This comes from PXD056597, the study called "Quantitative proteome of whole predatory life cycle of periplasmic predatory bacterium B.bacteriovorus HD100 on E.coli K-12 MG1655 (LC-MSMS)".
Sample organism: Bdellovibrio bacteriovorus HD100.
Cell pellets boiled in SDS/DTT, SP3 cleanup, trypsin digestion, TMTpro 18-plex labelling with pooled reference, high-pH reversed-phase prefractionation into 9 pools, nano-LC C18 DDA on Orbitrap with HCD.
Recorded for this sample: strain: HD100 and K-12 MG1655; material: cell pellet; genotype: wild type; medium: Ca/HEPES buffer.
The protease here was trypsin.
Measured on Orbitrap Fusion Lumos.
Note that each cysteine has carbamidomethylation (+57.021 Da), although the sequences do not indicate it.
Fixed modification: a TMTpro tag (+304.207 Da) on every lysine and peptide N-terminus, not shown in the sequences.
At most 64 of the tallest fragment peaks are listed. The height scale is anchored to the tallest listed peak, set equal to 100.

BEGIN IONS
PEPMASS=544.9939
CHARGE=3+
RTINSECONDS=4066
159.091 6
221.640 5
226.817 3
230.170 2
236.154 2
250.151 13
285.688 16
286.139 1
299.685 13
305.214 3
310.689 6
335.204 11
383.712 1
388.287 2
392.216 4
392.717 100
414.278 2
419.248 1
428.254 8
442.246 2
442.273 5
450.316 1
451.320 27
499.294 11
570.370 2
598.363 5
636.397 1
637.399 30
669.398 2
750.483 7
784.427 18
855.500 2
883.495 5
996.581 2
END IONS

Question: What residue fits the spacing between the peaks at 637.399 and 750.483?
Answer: The difference is 113.084, which corresponds to leucine or isoleucine (L/I), residue mass 113.084.

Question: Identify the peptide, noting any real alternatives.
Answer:
#1 HGVADVLWK (confident, 99%)

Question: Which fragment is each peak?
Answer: 159.091 [Imm-W]; 221.640 [b1^2+]; 250.151 [b2^2+]; 286.139 [internal VAD]; 299.685 [b3^2+]; 305.214 [intact tag]; 310.689 [y2-NH3^2+]; 335.204 [b4^2+]; 383.712 [b5-H2O^2+]; 392.717 [b5^2+]; 414.278 [a1]; 442.273 [b1]; 451.320 [y1]; 499.294 [b2]; 570.370 [a3]; 598.363 [b3]; 637.399 [y2]; 669.398 [b4]; 750.483 [y3]; 784.427 [b5]; 855.500 [a6]; 883.495 [b6]; 996.581 [b7]

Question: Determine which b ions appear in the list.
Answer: b1, b2, b3, b4, b5, b6 and b7.

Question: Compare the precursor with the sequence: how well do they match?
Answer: Compared with the calculated m/z (544.9954), the error amounts to -2.8 ppm.